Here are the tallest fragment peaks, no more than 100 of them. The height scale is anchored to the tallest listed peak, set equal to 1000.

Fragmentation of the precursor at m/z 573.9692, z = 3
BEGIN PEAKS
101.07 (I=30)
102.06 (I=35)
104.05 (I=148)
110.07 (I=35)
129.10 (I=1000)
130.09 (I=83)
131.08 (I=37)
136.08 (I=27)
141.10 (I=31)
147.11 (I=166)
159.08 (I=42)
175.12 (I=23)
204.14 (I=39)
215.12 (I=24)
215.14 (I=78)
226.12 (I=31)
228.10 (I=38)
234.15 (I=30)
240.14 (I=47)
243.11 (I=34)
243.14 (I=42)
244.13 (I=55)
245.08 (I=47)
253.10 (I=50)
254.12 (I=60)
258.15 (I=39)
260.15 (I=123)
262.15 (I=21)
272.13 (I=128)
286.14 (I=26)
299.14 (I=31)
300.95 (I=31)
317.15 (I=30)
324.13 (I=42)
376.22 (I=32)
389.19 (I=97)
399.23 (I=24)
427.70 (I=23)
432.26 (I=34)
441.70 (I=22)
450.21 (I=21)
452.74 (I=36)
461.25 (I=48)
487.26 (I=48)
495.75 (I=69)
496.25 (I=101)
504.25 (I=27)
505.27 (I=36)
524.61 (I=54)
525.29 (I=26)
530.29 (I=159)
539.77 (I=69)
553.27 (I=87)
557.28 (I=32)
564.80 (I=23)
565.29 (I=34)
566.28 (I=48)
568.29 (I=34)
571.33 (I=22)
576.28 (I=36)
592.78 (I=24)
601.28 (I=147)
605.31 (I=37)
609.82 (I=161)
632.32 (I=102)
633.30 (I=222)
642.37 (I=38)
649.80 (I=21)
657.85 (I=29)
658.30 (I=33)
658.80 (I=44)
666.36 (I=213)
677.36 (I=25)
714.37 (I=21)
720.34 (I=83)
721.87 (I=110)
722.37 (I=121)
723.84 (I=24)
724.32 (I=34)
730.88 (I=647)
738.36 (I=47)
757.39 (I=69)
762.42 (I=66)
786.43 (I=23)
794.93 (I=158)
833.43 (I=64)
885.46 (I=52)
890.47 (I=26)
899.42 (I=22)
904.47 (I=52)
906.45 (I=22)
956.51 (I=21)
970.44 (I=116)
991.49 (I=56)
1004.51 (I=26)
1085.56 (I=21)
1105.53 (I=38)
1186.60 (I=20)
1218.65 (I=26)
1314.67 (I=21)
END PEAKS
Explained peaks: y1 +K = 147.11; y3 +TQ = 376.22; y4 +E = 505.27; y9 = 1105.53; y9++ = 553.27; y10++ +L = 609.82; y11++ +I = 666.36; y12++ +E = 730.88; y13++ +K = 794.93; y13+++ = 530.29; b2 +MK = 260.15; b3 +E = 389.19; y1-H2O = 129.10; y1-NH3 = 130.09; y2-NH3 = 258.15; y4-H2O = 487.26; y4-H2O++ = 244.13; y12-H2O++ = 721.87; y12-NH3++ = 722.37; precursor-NH3+++ = 568.29; imm(Q) = 101.07; imm(E) = 102.06; imm(M) = 104.05
Likeliest peptide: MKEILTNNRDETQK (0.90); or MKEILNTNRDETQK (0.05)
The peaks leave doubt about the order of one residue pair.
Mods: none
Formula: C70H122N22O26S
Precursor mass error: +13.7 ppm
Intensity explained: 52%
Backbone bonds with an ion: 8 of 13
Residues whose order the peaks leave open: T6-D10, T12-Q13

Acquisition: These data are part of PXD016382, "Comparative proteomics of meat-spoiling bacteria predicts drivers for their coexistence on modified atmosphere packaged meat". Protein digestion was performed with trypsin. Acquisition: HCD on Q Exactive HF-X.